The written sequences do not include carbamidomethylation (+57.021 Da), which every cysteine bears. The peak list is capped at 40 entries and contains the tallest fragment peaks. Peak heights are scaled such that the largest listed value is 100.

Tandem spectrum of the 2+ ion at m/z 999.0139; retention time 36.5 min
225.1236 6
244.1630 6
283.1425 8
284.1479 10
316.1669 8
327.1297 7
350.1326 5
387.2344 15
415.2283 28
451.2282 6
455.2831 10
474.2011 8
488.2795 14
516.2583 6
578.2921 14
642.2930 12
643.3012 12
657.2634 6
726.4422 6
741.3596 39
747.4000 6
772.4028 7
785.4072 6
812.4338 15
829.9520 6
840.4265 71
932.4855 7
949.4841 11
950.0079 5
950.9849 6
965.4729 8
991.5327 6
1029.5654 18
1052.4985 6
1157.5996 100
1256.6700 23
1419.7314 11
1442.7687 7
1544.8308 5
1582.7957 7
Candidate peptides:
- VPAFYYVPQANDCLVLK [good]
PTMs: only the fixed ones | Chemical formula: C94H141N21O25S | Share of listed intensity explained: 65% | Backbone bonds with an ion: 7 of 16 | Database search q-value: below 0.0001 | From protein: Arf-GAP with dual PH domain-containing protein 2 (Adap2, Q8R2V5) | Position in protein: 93-109 | Species: Mus musculus | Residues whose order the peaks leave open: P2-F4, P8-Q9, A10-N11, D12-K17
Labelled peaks: 747.4000 = y6; 932.4855 = y8; 1157.5996 = y10; 1256.6700 = y11; 1419.7314 = y12; 1582.7957 = y13; 949.4841 = y16++; 415.2283 = b4; 578.2921 = b5; 741.3596 = b6; 840.4265 = b7; 812.4338 = a7; 316.1669 = internal PAF; 474.2011 = internal FYY; 642.2930 = internal PAFYY

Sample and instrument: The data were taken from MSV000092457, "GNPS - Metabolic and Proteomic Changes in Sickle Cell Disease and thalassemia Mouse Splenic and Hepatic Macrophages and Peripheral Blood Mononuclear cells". The specimen is from Mus musculus. Sample details: material: spleen macrophages; health: beta-thalassemia; genotype: Hbbth3/+ (heterozygous beta1/beta2 globin deletion). Protein digestion was performed with trypsin. Acquisition instrument: timsTOF Pro 2.